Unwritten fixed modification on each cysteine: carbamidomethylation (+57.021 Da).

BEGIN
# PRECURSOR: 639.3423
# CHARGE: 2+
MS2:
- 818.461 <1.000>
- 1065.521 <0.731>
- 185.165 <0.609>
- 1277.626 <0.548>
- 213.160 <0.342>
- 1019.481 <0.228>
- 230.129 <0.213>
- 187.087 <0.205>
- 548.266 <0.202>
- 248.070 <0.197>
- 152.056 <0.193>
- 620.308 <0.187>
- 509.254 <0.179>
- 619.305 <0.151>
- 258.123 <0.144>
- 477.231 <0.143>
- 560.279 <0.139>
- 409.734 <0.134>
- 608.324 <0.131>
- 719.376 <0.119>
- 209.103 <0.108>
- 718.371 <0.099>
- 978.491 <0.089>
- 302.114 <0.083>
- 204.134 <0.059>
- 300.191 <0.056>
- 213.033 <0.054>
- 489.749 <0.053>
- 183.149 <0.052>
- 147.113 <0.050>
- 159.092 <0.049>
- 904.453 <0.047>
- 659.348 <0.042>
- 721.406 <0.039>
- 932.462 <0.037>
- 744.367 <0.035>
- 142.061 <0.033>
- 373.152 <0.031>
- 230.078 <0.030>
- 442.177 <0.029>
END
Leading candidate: VLSCPIVSSSTK - 0.99
Modifications: only the fixed ones; Chemical formula: C54H96N14O19S; Calculated mass: 1276.6697 Da; Matched intensity: 53%; Bond coverage: 7 of 11; Source protein: Tubulin polyglutamylase ttll-4 (ttll-4, Q09647); Protein's organism: Caenorhabditis elegans; Observed mass: 1276.670 Da; Stretches of unproven order: V1-L2, S8-T11
Matched peaks: 147.11 = y1, 185.17 = a2, 213.16 = b2, 248.07 = internal SC, 300.19 = b3, 409.73 = y8^2+, 489.75 = y9^2+, 509.25 = y5, 608.32 = y6, 721.41 = y7, 818.46 = y8, 978.49 = y9, 1065.52 = y10

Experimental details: The sample was prepared from Caenorhabditis elegans. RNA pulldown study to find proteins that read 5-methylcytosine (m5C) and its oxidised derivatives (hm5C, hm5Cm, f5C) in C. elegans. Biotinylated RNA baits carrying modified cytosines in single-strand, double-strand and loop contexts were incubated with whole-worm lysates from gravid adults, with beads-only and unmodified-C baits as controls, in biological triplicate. Conditions of this sample: material: whole worm lysate, RNA bait pulldown; time: gravid adult; medium: NGM plates with E. coli HB101. Protease for the digest: trypsin. The instrument used was Q Exactive. Multiply charged fragments may be listed at their singly charged m/z, since the data were charge-deconvoluted.